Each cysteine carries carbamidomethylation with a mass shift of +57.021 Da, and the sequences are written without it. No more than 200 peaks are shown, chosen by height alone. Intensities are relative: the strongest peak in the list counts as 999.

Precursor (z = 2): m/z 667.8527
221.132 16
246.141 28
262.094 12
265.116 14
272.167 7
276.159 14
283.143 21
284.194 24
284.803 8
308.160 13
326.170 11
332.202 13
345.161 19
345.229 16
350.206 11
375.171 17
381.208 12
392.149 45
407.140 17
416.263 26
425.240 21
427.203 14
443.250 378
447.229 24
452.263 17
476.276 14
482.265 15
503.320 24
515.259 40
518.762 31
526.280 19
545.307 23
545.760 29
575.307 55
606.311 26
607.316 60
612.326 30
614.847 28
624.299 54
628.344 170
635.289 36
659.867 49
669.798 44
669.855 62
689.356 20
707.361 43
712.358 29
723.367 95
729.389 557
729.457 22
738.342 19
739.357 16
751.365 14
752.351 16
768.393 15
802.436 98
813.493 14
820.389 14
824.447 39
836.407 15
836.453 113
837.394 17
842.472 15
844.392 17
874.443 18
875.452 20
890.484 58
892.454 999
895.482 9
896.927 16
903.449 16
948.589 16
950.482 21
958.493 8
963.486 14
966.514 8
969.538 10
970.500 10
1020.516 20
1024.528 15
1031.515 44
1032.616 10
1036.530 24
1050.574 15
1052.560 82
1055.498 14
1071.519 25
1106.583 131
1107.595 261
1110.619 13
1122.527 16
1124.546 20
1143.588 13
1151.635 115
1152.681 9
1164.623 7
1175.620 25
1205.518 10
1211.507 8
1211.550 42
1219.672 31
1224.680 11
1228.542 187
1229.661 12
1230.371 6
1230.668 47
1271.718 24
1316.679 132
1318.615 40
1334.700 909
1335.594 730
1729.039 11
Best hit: DLK[+86.0368]YTIENPR
Posterior probability: 0.90
Precursor mass error: +2.3 ppm
Explained intensity: 49%
Source protein: Staphylococcal nuclease domain-containing protein 1 (Snd1, Q78PY7)
Taxon: Mus musculus
Order not shown by the fragments: E7-R10
Peaks accounted for:
  425.240 b3-H2O
  443.250 b3
  515.259 y4
  606.311 b4
  628.344 y5
  689.356 b5-H2O
  707.361 b5
  712.358 y6-NH3
  729.389 y6
  802.436 b6-H2O
  874.443 y7-H2O
  892.454 y7
  1106.583 y8
  1219.672 y9
  1334.700 parent

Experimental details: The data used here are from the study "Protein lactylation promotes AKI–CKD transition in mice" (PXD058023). The origin of the sample is Mus musculus. Sample details: material: kidney. Peptides were generated by digestion with trypsin. Analysis was carried out on timsTOF Pro. These are deconvoluted peaks, so an ion of higher charge, the precursor included, can appear at its 1+ m/z.